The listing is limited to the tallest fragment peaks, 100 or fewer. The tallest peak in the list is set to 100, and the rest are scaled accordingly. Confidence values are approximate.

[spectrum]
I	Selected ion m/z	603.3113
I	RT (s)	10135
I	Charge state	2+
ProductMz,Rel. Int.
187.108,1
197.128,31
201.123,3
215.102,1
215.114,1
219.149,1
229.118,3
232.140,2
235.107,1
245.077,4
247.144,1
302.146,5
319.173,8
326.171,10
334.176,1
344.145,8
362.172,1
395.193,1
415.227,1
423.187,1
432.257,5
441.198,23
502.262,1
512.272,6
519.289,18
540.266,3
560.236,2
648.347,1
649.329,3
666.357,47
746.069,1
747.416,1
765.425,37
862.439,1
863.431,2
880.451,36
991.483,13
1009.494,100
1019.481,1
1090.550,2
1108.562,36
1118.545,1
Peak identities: [(232.140, "y2"), (432.257, "y4"), (215.114, "y2-NH3"), (415.227, "y4-NH3")]
Peptide: [+42.0106]-M[+15.9949]KEVIDTVGR
Estimated probability: 60%
Precursor neutral mass: 1204.608 Da

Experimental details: Sample species: Chlorobaculum tepidum TLS. Sample conditions: material: whole cell lysate; time: 40 hours post incubation. Digestion enzyme: trypsin. Fragmentation was done with HCD.